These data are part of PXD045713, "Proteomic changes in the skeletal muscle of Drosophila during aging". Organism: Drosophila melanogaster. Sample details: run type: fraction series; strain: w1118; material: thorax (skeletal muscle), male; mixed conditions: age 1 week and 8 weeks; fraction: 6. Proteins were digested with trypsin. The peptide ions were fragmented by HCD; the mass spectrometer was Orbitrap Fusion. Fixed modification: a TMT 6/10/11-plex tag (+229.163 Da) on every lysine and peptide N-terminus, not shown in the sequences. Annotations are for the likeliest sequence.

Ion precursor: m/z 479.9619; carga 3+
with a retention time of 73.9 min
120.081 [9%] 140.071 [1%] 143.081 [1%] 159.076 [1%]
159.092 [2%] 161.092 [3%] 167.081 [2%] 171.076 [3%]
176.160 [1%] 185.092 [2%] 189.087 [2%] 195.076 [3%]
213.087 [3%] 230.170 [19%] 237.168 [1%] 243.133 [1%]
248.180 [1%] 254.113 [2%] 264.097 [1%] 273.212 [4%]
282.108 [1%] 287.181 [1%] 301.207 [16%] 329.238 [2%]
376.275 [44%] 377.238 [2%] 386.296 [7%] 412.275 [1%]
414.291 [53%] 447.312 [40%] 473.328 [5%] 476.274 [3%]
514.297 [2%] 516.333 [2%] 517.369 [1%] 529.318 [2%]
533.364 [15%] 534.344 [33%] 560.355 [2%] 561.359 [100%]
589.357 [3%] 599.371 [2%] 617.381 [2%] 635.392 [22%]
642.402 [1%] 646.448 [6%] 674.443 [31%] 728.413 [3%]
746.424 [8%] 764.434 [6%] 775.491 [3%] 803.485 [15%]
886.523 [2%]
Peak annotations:
- b3, 561.359
- b2, 414.291
- y1, 376.275
- y2, 447.312
- y3, 534.344
- b4, 674.443
- y4, 635.392
- tag ion, 230.170
- b1, 301.207
- b5, 803.485
- a3, 533.364
- imm F, 120.081
- y5-H2O, 746.424
- a2, 386.296
- a4, 646.448
- y5, 764.434
- a1, 273.212
- internal TS-H2O, 171.076
- internal TS-CO, 161.092
- a5, 775.491
- y3-H2O, 516.333
- b6-H2O, 886.523
- y4-H2O, 617.381
- internal TS, 189.087
- internal IE, 243.133
- internal SA, 159.076
Matches:
1) ALFIETSAK: 99%
PTMs: only the fixed ones
Elemental formula: C61[13C]8H114N12[15N]2O18
Mass error: -0.4 ppm
Intensity explained: 90%
Backbone bonds with an ion: 8 of 8
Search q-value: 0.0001
Taxon: Drosophila melanogaster
Measured neutral mass: 1436.864 Da
Order not fixed by the main ion series: none